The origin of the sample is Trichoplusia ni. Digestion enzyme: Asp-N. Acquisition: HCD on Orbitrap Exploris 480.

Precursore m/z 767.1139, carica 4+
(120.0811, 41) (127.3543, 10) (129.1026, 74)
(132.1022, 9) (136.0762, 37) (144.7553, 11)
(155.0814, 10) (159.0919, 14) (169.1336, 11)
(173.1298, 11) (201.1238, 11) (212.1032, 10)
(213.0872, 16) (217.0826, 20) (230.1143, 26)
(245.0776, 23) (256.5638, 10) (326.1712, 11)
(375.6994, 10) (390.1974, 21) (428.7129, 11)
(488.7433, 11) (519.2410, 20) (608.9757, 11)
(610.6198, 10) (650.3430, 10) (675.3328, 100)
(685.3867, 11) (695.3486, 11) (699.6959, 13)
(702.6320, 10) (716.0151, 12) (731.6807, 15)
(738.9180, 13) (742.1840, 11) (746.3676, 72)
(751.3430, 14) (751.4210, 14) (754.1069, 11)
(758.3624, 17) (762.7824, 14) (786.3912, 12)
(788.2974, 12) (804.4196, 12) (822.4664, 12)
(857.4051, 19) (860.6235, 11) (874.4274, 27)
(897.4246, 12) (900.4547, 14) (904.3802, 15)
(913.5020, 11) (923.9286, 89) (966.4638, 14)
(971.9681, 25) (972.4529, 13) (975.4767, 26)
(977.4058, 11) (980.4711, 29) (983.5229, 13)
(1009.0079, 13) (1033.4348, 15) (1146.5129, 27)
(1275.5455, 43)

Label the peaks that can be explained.
129.10 [y(1)-H2O], 212.10 [TQ-H2O internal], 217.08 [a(2)], 230.11 [TQ internal], 245.08 [b(2)], 390.20 [y(3)], 428.71 [y(8)-H2O(2+)], 519.24 [y(4)], 675.33 [y(6)], 746.37 [y(7)], 857.41 [y(8)-NH3], 874.43 [y(8)], 904.38 [b(8)], 923.93 [b(16)(2+)], 971.97 [b(17)-NH3(2+)], 975.48 [y(9)], 980.47 [b(17)(2+)], 1033.43 [b(9)], 1146.51 [b(10)], 1275.55 [b(11)]

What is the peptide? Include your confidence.
1) DEMGTRVDELEKNITDLMTQAGVENEK: very strong

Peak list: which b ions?
b2, b8, b9, b10, b11, b16 and b17.